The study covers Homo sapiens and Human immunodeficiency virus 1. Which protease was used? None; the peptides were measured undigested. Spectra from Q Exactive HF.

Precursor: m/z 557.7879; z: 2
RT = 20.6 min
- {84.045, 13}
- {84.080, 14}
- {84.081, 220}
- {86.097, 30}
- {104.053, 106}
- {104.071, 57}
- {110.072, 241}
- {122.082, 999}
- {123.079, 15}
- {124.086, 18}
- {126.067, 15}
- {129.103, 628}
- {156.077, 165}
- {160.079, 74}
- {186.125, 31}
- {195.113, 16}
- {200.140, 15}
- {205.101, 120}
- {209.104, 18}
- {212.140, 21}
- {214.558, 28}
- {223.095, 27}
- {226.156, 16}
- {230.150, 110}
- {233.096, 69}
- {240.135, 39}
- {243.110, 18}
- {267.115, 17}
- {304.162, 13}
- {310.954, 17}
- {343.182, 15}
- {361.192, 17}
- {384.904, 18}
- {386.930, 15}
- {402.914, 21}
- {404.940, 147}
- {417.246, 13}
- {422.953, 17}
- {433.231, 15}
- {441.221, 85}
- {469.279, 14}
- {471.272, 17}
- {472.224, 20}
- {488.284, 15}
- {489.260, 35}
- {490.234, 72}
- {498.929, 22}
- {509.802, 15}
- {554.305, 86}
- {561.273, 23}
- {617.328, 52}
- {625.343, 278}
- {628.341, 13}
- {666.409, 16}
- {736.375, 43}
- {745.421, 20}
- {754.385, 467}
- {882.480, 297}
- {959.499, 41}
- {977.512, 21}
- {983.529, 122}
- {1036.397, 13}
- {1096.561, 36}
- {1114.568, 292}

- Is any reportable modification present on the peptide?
  Negative.

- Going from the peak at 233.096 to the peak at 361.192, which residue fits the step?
  Observed difference: 128.096. Matching residue: lysine (K). Residue mass: 128.095.

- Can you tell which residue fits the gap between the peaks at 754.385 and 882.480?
  The interval measures 128.095 and matches lysine (K), residue mass 128.095.

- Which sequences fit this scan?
  MTKEAIREH (99%)

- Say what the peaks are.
  156.077 y1, 441.221 y3, 554.305 y4, 625.343 y5, 754.385 y6, 882.480 y7, 983.529 y8, 233.096 b2, 361.192 b3, 490.234 b4, 561.273 b5, 959.499 b8, 736.375 y6-H2O, 433.231 y7-NH3++, 343.182 b3-H2O, 472.224 b4-H2O, 205.101 a2, 1114.568 precursor, 212.140 int(TK-H2O), 230.150 int(TK), 84.045 E-H2O immonium, 84.081 K-NH3 immonium, 86.097 L/I immonium, 104.053 M immonium, 110.072 H immonium